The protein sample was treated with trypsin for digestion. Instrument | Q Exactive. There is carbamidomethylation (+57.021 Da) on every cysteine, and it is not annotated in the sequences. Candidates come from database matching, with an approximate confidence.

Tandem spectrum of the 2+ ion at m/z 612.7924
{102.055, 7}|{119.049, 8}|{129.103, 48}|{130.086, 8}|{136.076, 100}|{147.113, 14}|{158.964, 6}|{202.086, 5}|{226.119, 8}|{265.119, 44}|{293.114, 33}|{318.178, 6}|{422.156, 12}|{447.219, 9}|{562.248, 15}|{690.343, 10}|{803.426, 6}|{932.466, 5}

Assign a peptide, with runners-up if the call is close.
#1 YEELKDEGNK, probability 0.99

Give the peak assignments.
y1 = 147.113, y3 = 318.178, y4 = 447.219, y5 = 562.248, y6 = 690.343, y7 = 803.426, y8 = 932.466, b2 = 293.114, b3 = 422.156, y1-18 = 129.103, y1-17 = 130.086, a2 = 265.119, imm(E) = 102.055, imm(Y) = 136.076

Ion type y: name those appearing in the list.
y1, y3, y4, y5, y6, y7 and y8.